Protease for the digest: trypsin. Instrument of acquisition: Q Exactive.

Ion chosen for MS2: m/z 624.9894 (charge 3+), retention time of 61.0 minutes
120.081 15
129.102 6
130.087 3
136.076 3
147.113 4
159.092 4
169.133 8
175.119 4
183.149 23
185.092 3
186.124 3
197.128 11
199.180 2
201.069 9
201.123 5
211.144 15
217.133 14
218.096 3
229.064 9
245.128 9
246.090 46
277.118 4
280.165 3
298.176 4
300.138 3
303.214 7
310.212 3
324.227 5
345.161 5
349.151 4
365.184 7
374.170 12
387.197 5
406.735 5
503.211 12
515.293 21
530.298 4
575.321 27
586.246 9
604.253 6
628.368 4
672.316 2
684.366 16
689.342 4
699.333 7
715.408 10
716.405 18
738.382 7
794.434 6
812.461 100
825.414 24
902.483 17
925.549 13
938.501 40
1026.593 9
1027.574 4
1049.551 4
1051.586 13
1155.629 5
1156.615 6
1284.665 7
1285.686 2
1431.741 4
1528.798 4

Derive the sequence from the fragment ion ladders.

Converting the precursor at m/z 624.9894 (3+) to neutral mass gives 1871.946 Da.

y-ion series, C-terminus onward, starting at 19.018 (water plus a proton):
y1 147.113: +128.095 = K
y2 303.214: +156.101 = R
y4 515.293: +212.079 = possibly D + P (order not shown)
y6 715.408: +200.115 = possibly L/I + S, or T + V (order not shown)
y7 812.461: +97.053 = P
y8 925.549: +113.088 = L/I
y9 1026.593: +101.044 = T
y10 1155.629: +129.036 = E
y11 1284.665: +129.036 = E
y12 1431.741: +147.076 = F
y13 1528.798: +97.057 = P
Remainder from the last y ion to MH+: 344.16 = residues not identified by this step

b-ion series, N-terminus onward, starting at 1.007 (a proton):
b2 246.090: +245.083 = possibly M + N (order not shown)
b3 345.161: +99.071 = V

Putting the steps together: [gap 245.083]VPFEETLP[gap 200.115][gap 212.079]RK. This is not a full sequence. I and L are not distinguished.

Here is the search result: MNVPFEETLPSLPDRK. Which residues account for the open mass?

The gap of 245.083 is MN, calculated 245.083.
The gap of 200.115 is SL, calculated 200.116.
The gap of 212.079 is PD, calculated 212.080.
Whole peptide: calculated 1871.945 Da, measured 1871.946.

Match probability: 0.99
Peaks accounted for:
ion	m/z
y1	147.113
y2	303.214
y4	515.293
y6	715.408
y7	812.461
y7²⁺	406.735
y8	925.549
y9	1026.593
y10	1155.629
y11	1284.665
y12	1431.741
y13	1528.798
b2	246.090
b3	345.161
y1-H2O	129.102
y1-NH3	130.087
b2-NH3	229.064
a2	218.096
internal VP-CO	169.133
internal LP-CO	183.149
internal PS	185.092
internal VP	197.128
internal SL	201.123
internal LP	211.144
internal PF-CO	217.133
internal PF	245.128
internal FE	277.118
internal LPS-H2O	280.165
internal LPS	298.176
internal PFE	374.170
internal PFEE	503.211
imm(F)	120.081